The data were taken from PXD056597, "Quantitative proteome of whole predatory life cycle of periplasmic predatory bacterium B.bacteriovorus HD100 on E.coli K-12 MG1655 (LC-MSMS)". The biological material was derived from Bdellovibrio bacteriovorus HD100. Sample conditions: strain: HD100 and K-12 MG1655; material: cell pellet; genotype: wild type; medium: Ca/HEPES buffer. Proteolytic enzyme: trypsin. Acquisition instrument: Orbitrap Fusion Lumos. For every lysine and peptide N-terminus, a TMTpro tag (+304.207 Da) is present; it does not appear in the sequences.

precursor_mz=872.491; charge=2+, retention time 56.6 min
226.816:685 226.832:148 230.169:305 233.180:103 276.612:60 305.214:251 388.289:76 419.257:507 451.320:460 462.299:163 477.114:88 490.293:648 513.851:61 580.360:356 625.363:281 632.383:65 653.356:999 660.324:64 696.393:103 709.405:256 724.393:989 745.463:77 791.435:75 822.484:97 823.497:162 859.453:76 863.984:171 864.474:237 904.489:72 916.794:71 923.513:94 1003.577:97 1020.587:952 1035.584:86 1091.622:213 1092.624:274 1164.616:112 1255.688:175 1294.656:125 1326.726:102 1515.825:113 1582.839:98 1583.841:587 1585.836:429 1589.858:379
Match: NAYAPTLEEK
Match confidence: 0.99
Chemical formula: C66[13C]14H128N14[15N]4O24
Calculated mass: 1742.9700 Da
Intensity explained: 61%
Backbone bonds with an ion: 8 of 9
Source protein: Uncharacterized protein (Bd0086, Q6MRJ3)
Residues: 276-285
Taxon: Bdellovibrio bacteriovorus
Precursor neutral mass: 1742.967 Da
Order taken from the database: P5-T6
Identified fragments:
226.816 685 none
226.832 148 none
230.169 305 none
233.180 103 none
276.612 60 none
305.214 251 tag ion
388.289 76 none
419.257 507 b1
451.320 460 y1
462.299 163 a2
477.114 88 none
490.293 648 b2
513.851 61 none
580.360 356 y2
625.363 281 a3
632.383 65 none
653.356 999 b3
660.324 64 none
696.393 103 a4
709.405 256 y3
724.393 989 b4
745.463 77 none
791.435 75 none
822.484 97 y4
823.497 162 none
859.453 76 none
863.984 171 precursor-NH3++
864.474 237 none
904.489 72 b6-H2O
916.794 71 none
923.513 94 none
1003.577 97 none
1020.587 952 y6
1035.584 86 b7
1091.622 213 y7
1092.624 274 y7 isotope
1164.616 112 b8
1255.688 175 none
1294.656 125 none
1326.726 102 none
1515.825 113 none
1582.839 98 none
1583.841 587 none
1585.836 429 none
1589.858 379 none